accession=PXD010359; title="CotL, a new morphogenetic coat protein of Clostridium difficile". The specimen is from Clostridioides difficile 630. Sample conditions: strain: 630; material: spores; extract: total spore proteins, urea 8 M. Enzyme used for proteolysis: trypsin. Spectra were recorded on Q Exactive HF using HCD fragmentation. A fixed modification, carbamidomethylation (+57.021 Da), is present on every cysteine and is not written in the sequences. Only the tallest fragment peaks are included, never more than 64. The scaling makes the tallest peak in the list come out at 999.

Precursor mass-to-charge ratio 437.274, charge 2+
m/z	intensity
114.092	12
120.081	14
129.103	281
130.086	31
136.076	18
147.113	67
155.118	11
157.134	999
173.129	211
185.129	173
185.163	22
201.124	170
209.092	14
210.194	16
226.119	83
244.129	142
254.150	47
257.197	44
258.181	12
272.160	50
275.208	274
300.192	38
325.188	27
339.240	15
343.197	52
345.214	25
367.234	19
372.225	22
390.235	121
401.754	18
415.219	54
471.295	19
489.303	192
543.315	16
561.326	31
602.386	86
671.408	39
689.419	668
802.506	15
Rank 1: AISIVDKK, near certain, 99%
Cleavages seen: 7 of 7 | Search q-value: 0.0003 | Source protein: Ferredoxin (CD630_02950, Q18D37) | Protein positions: 211-218 | Protein's organism: Clostridioides difficile
What each peak is: [(157.134, "a2"), (689.419, "y6"), (129.103, "y1-H2O"), (275.208, "y2"), (173.129, "int. IS-CO"), (489.303, "y4"), (185.129, "b2"), (201.124, "int. IS"), (244.129, "int. DK"), (390.235, "y3"), (602.386, "y5"), (147.113, "y1"), (415.219, "int. SIVD"), (343.197, "int. VDK"), (272.160, "b3"), (254.150, "b3-H2O"), (257.197, "y2-H2O"), (671.408, "y6-H2O"), (300.192, "int. SIV"), (130.086, "y1-NH3"), (345.214, "y6++"), (372.225, "y3-H2O"), (367.234, "b4-H2O"), (471.295, "y4-H2O"), (401.754, "y7++"), (802.506, "y7"), (258.181, "y2-NH3")]